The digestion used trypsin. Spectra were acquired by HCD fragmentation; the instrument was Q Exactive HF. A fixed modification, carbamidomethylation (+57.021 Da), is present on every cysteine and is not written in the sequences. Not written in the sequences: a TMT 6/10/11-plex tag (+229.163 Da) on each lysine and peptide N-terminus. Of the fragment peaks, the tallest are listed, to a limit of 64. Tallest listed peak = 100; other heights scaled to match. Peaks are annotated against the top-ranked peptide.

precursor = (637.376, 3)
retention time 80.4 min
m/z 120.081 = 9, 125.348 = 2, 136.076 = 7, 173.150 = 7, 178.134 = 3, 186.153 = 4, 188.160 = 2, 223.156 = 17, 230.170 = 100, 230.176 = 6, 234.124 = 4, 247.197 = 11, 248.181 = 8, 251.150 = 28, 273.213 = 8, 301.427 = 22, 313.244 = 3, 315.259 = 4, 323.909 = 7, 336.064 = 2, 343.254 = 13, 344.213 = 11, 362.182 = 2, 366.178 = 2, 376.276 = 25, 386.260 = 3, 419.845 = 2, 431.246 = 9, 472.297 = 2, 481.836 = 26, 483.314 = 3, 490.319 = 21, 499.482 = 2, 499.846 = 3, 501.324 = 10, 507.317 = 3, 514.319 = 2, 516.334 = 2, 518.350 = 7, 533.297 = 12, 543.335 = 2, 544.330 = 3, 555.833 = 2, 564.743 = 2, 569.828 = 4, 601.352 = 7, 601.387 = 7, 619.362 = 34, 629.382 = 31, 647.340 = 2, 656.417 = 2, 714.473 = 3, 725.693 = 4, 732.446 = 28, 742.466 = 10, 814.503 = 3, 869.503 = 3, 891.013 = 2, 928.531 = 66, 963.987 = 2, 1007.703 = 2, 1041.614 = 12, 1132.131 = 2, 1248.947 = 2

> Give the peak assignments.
{"LH-CO internal": 223.16, "intact tag": 230.17, "LH internal": 251.15, "a1": 315.26, "b1": 343.25, "DLH internal": 366.18, "y1": 376.28, "b3-H2O": 483.31, "y2": 490.32, "b3": 501.32, "y3-H2O": 601.35, "a4": 601.39, "y3": 619.36, "b4": 629.38, "a5": 714.47, "y4": 732.45, "b5": 742.47, "y5": 869.50, "b7": 928.53, "b8": 1041.61}

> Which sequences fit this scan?
LGTQLADLHLENK (confidence 99%)

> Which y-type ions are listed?
y1, y2, y3, y4 and y5.

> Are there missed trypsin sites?
It has none.

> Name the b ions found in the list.
b1, b3, b4, b5, b7 and b8.